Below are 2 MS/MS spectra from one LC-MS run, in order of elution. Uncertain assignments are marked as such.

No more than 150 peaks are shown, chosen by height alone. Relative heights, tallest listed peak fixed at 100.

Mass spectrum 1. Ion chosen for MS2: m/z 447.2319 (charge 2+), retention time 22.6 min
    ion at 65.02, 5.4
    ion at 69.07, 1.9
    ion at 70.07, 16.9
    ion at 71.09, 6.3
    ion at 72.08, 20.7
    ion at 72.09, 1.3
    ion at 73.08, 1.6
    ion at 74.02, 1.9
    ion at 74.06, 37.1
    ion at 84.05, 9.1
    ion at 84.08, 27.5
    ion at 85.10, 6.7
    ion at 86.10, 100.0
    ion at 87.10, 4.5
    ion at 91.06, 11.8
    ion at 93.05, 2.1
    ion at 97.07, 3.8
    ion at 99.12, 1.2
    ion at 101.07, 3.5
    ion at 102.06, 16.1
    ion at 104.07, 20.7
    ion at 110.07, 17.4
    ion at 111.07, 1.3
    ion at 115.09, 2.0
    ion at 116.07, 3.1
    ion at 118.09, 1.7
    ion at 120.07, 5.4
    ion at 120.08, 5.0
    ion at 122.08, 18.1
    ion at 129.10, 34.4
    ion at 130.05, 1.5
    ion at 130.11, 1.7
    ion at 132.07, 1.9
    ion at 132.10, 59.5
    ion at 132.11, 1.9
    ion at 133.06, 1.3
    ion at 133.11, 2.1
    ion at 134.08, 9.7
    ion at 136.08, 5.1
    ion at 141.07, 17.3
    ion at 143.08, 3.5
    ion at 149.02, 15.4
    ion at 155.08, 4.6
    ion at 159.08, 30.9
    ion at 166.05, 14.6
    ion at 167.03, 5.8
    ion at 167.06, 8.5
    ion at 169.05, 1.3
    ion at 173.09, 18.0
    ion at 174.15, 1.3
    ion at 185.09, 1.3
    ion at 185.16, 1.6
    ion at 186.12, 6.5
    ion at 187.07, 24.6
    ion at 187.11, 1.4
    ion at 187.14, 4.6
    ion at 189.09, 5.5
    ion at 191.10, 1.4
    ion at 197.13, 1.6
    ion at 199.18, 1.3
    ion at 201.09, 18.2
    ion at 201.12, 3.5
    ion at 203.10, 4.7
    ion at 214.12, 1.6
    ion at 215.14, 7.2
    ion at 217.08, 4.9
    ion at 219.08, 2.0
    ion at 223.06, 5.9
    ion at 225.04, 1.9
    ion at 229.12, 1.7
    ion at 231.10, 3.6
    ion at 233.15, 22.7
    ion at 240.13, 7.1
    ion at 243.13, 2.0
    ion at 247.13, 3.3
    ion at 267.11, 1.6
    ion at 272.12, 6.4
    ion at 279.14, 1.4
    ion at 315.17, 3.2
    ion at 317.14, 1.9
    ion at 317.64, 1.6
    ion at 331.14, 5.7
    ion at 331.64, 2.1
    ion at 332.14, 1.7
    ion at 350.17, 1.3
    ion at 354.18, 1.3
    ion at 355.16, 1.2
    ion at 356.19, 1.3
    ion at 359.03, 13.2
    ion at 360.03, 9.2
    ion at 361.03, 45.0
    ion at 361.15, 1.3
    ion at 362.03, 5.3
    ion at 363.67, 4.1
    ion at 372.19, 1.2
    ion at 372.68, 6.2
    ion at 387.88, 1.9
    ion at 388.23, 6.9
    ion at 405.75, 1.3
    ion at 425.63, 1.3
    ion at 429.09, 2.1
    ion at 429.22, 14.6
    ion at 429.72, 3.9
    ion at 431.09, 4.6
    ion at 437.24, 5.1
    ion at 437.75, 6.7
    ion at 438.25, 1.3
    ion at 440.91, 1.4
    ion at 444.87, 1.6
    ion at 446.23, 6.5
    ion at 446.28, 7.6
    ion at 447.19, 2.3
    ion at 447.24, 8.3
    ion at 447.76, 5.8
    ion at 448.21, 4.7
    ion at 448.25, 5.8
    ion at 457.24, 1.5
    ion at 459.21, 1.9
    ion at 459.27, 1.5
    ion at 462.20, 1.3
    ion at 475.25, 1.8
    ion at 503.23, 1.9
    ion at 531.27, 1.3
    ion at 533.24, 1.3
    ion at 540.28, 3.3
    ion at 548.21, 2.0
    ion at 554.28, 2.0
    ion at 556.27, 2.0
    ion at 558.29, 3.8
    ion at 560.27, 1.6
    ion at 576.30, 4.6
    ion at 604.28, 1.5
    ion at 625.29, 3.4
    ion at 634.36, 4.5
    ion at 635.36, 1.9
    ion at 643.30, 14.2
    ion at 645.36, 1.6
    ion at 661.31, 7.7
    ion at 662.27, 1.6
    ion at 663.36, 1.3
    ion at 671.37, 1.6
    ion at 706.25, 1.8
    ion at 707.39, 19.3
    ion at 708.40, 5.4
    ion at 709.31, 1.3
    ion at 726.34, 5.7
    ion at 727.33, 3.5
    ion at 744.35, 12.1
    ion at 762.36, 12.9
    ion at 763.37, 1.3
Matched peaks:
132.10	y1 +I
233.15	y2 +T
707.39	y7
187.07	b2 +GE
372.19	b4 +GK
560.27	b6 +ST
661.31	b7 +T
762.36	b8 +T
215.14	y2-H2O
354.18	b4-H2O
355.16	b4-NH3
272.12	b6-NH3^2+
643.30	b7-H2O
744.35	b8-H2O
372.68	b8-H2O^2+
159.08	a2
315.17	int(EGK)
74.06	imm T
84.05	imm E-H2O
84.08	imm K-NH3
86.10	imm L/I
102.06	imm E
87.10	imm L/I isotope
133.11	y1 isotope
708.40	y7 isotope
763.37	b8 isotope
Interpretation: GEGKSTTTI
ID confidence: 0.90
Modified residues: none
Precursor mass error: -1.0 ppm
Measured neutral mass: 892.449 Da

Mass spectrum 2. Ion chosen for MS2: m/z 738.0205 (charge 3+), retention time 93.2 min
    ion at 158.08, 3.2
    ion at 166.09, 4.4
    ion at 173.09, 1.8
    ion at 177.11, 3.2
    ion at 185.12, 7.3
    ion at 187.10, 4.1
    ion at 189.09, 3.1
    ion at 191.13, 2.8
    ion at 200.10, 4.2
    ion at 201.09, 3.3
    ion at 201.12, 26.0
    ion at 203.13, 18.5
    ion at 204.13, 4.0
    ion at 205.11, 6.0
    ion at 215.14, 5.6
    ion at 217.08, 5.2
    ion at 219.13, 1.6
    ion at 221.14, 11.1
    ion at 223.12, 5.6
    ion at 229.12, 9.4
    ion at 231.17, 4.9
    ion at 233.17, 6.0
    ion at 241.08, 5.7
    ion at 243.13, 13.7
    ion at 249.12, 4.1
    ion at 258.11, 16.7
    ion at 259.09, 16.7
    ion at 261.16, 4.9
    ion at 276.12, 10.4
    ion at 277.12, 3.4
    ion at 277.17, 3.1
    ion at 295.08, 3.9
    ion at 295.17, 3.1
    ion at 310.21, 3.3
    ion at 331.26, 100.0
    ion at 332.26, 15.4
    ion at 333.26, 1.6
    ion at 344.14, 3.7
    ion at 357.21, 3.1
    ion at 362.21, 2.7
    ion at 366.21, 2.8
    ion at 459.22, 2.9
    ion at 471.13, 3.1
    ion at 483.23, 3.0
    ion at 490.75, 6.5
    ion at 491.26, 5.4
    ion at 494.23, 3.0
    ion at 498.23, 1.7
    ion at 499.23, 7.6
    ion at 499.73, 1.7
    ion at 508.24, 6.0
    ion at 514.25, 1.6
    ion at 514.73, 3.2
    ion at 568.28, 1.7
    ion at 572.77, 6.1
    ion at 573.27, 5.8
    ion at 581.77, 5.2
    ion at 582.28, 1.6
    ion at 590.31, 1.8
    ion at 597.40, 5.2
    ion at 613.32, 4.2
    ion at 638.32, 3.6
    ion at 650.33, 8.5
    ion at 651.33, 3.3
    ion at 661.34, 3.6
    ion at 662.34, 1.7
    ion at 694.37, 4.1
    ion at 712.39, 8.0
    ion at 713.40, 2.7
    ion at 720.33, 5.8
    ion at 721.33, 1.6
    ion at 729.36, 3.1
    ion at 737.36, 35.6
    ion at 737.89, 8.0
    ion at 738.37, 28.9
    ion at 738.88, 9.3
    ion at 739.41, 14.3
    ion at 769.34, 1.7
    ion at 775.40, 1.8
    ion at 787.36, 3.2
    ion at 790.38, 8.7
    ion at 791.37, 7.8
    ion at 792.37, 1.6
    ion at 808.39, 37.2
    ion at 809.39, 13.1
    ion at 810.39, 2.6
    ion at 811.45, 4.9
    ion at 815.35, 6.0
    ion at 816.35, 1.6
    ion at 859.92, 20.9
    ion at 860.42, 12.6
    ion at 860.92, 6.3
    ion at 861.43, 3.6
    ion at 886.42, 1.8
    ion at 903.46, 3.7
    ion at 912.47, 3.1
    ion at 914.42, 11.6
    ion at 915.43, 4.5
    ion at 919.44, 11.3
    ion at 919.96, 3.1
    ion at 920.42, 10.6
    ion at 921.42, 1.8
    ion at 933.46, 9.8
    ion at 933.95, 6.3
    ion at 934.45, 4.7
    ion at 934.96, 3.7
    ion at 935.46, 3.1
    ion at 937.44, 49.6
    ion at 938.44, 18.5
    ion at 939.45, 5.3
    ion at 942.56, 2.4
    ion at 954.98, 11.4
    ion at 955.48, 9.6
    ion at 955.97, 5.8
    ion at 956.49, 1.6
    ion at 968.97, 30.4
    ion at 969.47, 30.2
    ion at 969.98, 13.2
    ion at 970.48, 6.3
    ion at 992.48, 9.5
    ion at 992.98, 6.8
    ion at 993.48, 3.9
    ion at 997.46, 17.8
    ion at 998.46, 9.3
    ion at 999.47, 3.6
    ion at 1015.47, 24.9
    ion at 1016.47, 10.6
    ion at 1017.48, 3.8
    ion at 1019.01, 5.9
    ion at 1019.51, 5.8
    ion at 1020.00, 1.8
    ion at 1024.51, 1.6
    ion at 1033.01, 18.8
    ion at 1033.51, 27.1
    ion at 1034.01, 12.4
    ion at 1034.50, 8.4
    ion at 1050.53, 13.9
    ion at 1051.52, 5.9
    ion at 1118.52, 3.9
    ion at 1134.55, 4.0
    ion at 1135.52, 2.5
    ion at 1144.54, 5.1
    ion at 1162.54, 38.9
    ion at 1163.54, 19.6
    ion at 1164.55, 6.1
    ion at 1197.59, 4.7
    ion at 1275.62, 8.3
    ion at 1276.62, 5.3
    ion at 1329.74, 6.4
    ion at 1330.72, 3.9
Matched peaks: -
Interpretation: unidentified
Measured neutral mass: 2211.040 Da

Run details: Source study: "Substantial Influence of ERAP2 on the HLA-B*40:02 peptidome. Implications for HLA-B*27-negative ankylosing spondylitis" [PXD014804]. In terms of species, the sample is from Homo sapiens. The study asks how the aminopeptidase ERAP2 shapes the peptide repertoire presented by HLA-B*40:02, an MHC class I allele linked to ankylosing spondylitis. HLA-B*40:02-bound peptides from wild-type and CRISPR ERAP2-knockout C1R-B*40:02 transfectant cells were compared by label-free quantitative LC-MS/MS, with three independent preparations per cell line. The sample: strain: HMy2.C1R transfected with HLA-B*40:02; material: B lymphoblastoid cells; extract: HLA class I-bound peptides (W6/32 immunoaffinity, acid elution). Peptides analyzed as is, no protease digest. Mass spectrometer: Q Exactive. Fragmentation method: HCD.